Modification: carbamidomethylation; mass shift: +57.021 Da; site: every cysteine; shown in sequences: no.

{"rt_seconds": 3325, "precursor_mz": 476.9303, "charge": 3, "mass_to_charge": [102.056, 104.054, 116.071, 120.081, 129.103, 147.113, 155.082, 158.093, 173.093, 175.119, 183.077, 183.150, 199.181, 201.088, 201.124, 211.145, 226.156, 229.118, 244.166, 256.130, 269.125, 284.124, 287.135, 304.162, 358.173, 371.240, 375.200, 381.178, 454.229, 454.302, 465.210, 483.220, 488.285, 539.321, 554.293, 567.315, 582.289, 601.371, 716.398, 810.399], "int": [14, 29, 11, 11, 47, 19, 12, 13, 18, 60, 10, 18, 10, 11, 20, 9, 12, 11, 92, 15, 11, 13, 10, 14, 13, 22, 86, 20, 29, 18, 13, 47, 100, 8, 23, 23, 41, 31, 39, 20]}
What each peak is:
  175.12 y1 +R
  304.16 y2 +E
  375.20 y3 +A
  488.29 y4 +L
  601.37 y5 +I
  716.40 y6 +D
  201.09 b2 +EA
  158.09 y1-NH3
  287.14 y2-NH3
  358.17 y3-NH3
  183.08 b2-H2O
  483.22 b5-H2O
  582.29 b6-H2O
  810.40 b8-H2O
  102.06 a1
  173.09 a2
  201.12 LD-CO internal
  229.12 LD internal
Best match: EAGKDVLDILAER
How sure: 0.99
Elemental formula: C61H105N17O22
Precursor error: +4.9 ppm
Intensity explained: 54%
Protein: Hydrolase, TatD family (FUT82_06230, A0A0B7GR35)
Residues: 133-145
Measured neutral mass: 1427.769 Da
Stretches of unproven order: E1-A2, G3-L7

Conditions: Sample details: material: cell pellet. Digestion was done with trypsin. Which instrument? Q Exactive.